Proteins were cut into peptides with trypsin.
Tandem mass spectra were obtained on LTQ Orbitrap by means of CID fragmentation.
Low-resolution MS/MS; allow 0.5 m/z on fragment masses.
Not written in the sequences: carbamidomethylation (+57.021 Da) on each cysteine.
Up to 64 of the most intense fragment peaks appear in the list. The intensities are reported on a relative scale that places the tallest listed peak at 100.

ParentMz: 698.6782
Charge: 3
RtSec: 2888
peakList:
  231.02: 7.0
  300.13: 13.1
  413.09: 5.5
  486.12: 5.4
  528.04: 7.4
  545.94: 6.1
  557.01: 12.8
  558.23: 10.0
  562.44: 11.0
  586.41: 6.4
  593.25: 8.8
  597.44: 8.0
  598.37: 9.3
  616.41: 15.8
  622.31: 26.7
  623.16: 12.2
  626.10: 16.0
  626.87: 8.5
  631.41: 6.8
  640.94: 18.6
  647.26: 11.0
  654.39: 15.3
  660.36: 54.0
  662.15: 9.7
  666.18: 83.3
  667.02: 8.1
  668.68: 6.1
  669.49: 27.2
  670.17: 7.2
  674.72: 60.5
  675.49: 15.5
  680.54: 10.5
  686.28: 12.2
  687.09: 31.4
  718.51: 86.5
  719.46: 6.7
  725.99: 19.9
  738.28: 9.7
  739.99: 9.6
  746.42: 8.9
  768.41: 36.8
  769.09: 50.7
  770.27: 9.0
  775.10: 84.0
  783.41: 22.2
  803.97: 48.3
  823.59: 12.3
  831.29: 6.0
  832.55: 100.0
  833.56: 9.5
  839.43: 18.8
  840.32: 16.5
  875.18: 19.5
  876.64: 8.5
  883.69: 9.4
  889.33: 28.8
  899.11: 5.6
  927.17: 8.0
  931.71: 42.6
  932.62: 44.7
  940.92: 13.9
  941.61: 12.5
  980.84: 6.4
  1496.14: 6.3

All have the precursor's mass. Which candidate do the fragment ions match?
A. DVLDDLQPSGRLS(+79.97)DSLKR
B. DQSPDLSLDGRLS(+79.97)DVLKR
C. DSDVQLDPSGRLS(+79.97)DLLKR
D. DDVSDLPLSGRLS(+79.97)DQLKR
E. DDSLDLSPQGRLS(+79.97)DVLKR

The peptide is DDSLDLSPQGRLS(+79.97)DVLKR (E). The b and y ions that match come to 7 for A, 5 for B, 6 for C, 4 for D and 13 for E.

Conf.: 98%
Fragment ions:
231.02  b2
300.13  b3-H2O
413.09  b4-H2O
486.12  b9 2+
528.04  b5-H2O
562.44  y9 2+
593.25  y15 3+ or b11 2+
622.31  y16 3+
626.10  y11-H3PO4 2+ or y10 2+
631.41  a6
660.36  y17 3+
666.18  precursor-H3PO4 3+
669.49  y12-H3PO4 2+
674.72  y11 2+
718.51  y12 2+
725.99  y13-H3PO4 2+
746.42  b7
775.10  y13 2+
783.41  y14-H3PO4 2+
823.59  y14-H2O 2+
832.55  y14 2+
883.69  y16-H3PO4 2+
889.33  y15 2+
932.62  y16 2+
940.92  y17-H3PO4 2+